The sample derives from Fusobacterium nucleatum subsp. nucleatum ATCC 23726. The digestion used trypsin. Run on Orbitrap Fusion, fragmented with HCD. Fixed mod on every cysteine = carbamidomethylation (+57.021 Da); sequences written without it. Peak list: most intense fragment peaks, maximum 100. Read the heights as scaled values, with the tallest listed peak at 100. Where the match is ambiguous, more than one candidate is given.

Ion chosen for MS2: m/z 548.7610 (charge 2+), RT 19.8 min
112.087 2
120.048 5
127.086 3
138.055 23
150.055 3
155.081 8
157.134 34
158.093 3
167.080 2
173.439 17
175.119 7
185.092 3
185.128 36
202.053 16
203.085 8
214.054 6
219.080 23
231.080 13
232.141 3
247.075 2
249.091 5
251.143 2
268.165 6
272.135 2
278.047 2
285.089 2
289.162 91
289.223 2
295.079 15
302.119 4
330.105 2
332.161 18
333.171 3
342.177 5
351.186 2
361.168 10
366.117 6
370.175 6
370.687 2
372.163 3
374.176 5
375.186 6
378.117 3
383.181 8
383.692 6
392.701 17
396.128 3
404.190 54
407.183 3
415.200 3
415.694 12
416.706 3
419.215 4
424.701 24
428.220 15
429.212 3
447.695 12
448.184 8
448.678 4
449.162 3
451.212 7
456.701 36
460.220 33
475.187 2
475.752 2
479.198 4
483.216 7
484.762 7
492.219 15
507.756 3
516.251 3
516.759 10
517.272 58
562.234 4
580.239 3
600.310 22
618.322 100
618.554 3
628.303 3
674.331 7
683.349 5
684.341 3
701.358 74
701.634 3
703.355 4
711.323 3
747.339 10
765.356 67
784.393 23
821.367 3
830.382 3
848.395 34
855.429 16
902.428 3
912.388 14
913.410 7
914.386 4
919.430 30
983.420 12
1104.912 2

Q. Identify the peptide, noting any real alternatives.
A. IAM(+15.99)M(+15.99)TLDGGR
Estimated confidence: near certain

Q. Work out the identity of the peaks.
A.
| m/z | ion |
|---|---|
| 112.087 | R-NH3 immonium |
| 157.134 | a2 |
| 158.093 | y1-NH3 |
| 175.119 | y1 |
| 185.128 | b2 |
| 219.080 | internal AM(+15.99) |
| 231.080 | internal M(+15.99)T-H2O |
| 232.141 | y2 |
| 249.091 | internal M(+15.99)T |
| 268.165 | b3-CH4SO |
| 272.135 | y3-NH3 |
| 289.162 | y3 |
| 295.079 | internal M(+15.99)M(+15.99) |
| 332.161 | b3 |
| 366.117 | internal AM(+15.99)M(+15.99) |
| 374.176 | y7-H2O^2 |
| 378.117 | internal M(+15.99)M(+15.99)T-H2O |
| 383.181 | y7^2 |
| 396.128 | internal M(+15.99)M(+15.99)T |
| 404.190 | y4 |
| 415.200 | b4-CH4SO |
| 424.701 | y8-CH4SO^2 |
| 447.695 | y8-H2O^2 |
| 448.184 | y8-NH3^2 |
| 456.701 | y8^2 |
| 460.220 | y9-CH4SO^2 |
| 479.198 | b4 |
| 483.216 | y9-H2O^2 |
| 492.219 | y9^2 |
| 516.251 | b5-CH4SO |
| 516.759 | p-CH4SO^2 |
| 517.272 | y5 |
| 562.234 | b5-H2O |
| 580.239 | b5 |
| 600.310 | y6-H2O |
| 618.322 | y6 |
| 701.358 | y7-CH4SO |
| 747.339 | y7-H2O |
| 765.356 | y7 |
| 848.395 | y8-CH4SO |
| 912.388 | y8 |
| 919.430 | y9-CH4SO |
| 983.420 | y9 |

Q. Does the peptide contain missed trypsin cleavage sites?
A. None present.

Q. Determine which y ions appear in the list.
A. y1, y2, y3, y4, y5, y6, y7, y8 and y9.

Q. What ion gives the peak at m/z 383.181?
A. m/z 383.181 is labelled y7^2, which refers to the last 7 residues (MTLDGGR), charge 2+.

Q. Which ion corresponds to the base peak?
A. That peak, m/z 618.322, is y6: the last 6 residues (TLDGGR), charge 1+.